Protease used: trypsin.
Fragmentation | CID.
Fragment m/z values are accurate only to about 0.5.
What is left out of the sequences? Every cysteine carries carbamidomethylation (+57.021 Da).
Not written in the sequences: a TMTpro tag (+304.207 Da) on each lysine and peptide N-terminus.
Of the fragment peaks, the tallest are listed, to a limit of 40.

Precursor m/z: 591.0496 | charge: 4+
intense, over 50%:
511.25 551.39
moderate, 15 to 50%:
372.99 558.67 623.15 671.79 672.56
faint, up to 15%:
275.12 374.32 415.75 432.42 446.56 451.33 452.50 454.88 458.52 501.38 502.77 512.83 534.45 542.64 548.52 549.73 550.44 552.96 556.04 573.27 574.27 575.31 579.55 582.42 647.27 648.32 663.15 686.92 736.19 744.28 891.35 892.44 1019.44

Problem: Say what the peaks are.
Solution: 451.33 (y1) | 415.75 (y4^2) | 623.15 (y8^2) | 647.27 (b3) | 744.28 (b4) | 891.35 (b5) | 446.56 (b5^2) | 1019.44 (b6) | 558.67 (b7^2) | 452.50 (y6-H3PO4^2) | 686.92 (y10-H3PO4^2) | 372.99 (b4^2 or b7^3) | 671.79 (y9^2 or b9-H2O^2) | 648.32 (b3 13C) | 892.44 (b5 13C)

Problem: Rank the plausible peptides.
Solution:
#1 LNDPFQPFPGNDS(ph)PK [0.99]